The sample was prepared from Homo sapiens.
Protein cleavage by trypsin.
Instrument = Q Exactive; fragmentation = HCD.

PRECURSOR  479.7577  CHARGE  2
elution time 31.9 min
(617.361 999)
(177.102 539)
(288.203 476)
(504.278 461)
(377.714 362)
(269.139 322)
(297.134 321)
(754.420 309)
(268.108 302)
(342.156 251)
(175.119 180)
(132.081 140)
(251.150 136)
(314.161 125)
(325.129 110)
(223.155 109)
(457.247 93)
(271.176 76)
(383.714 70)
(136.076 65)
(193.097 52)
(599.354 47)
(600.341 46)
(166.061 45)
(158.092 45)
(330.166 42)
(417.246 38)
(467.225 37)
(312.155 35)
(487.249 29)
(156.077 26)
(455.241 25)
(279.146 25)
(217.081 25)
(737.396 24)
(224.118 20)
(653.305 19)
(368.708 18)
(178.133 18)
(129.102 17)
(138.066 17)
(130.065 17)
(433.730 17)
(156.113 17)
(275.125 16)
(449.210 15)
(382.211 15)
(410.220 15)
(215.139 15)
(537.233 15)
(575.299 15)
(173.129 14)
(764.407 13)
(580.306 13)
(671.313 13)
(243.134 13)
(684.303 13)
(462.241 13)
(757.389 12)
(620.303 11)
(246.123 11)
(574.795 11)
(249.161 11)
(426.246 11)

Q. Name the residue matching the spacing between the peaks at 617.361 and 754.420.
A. The difference is 137.059, which corresponds to histidine (H), residue mass 137.059.

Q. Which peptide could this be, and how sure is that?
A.
* [+57.0215]-FHLSEIR: 0.90

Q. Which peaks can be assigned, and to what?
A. 175.119 y1; 288.203 y2; 417.246 y3; 504.278 y4; 617.361 y5; 754.420 y6; 377.714 y6^2+; 342.156 b2; 455.241 b3; 671.313 b5; 158.092 y1-NH3; 271.176 y2-NH3; 487.249 y4-NH3; 599.354 y5-H2O; 600.341 y5-NH3; 737.396 y6-NH3; 368.708 y6-H2O^2+; 653.305 b5-H2O; 177.102 a1; 314.161 a2; 215.139 internal EI-CO; 217.081 internal SE; 223.155 internal HL-CO; 243.134 internal EI; 251.150 internal HL; 312.155 internal LSE-H2O; 330.166 internal LSE; 467.225 internal HLSE

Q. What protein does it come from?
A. Gamma-crystallin C (CRYGC, P07315), residues 116 to 122.

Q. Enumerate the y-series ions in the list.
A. y1, y2, y3, y4, y5 and y6.